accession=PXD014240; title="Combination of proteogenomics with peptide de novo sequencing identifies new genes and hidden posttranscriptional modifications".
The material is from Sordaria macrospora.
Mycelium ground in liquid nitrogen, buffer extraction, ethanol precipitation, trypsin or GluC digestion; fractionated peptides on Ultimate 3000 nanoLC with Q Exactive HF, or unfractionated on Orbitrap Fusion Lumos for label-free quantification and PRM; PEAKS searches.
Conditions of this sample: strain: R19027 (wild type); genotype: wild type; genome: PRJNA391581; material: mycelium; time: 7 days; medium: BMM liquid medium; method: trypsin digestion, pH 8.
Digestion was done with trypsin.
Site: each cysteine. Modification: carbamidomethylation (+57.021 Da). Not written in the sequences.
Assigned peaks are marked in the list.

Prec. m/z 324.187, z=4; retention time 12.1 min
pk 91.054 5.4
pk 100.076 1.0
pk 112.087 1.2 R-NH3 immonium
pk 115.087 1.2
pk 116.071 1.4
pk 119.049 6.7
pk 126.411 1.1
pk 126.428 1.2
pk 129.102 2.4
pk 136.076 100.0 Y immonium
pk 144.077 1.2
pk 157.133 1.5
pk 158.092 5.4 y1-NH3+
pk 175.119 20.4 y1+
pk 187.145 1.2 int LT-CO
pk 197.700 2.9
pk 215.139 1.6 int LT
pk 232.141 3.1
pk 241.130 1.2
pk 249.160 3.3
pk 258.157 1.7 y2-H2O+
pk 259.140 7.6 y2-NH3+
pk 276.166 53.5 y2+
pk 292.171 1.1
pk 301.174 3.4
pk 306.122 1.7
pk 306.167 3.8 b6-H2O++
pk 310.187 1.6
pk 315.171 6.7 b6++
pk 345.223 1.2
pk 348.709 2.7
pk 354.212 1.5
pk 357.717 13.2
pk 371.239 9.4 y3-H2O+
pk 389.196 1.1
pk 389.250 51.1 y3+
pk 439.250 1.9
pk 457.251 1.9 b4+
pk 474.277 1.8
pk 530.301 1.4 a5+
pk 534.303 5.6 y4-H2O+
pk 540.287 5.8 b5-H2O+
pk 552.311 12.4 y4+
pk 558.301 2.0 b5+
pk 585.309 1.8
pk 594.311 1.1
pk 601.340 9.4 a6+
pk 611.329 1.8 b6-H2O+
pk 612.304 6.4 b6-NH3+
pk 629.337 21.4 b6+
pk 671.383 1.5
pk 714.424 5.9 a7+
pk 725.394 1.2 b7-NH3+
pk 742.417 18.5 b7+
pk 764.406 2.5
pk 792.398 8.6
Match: KRDGTALYLTR
ID confidence: 99%
Modified residues: none
Elemental formula: C56H96N18O17
Calculated monoisotopic mass: 1292.7201 Da
Explained intensity: 82%
Backbone bonds with an ion: 7 of 10
Organism: Sordaria macrospora
Precursor neutral mass: 1292.719 Da